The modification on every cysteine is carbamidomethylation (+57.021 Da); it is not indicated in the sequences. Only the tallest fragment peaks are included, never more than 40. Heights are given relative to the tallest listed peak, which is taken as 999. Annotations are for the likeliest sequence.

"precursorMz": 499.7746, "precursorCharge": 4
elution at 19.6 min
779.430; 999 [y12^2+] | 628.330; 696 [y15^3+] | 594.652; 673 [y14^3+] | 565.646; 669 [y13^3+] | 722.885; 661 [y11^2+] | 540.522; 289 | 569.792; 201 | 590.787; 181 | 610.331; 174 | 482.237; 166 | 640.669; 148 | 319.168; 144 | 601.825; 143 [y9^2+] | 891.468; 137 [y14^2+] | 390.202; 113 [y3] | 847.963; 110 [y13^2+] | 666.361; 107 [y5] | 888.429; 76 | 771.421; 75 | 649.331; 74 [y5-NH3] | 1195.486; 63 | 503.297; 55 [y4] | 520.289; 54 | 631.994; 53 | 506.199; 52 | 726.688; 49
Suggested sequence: LTSHLELHRKDYLSQR (0.99)
Modified residues: none
Elemental formula: C87H142N28O26
Calculated mass: 1995.0650 Da
Matched intensity: 72%
Cleavages seen: 9 of 15
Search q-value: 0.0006
From protein: Small ribosomal subunit protein uS15c (rps15, P56805)
Residues: 34-49
Order not shown by the fragments: E6-L7, H8-D11, S14-R16

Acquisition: Taxon: Arabidopsis thaliana. Recorded for this sample: material: rosette leaf, StrepTactin affinity eluate. Proteins were proteolysed with trypsin. Spectra from Q Exactive.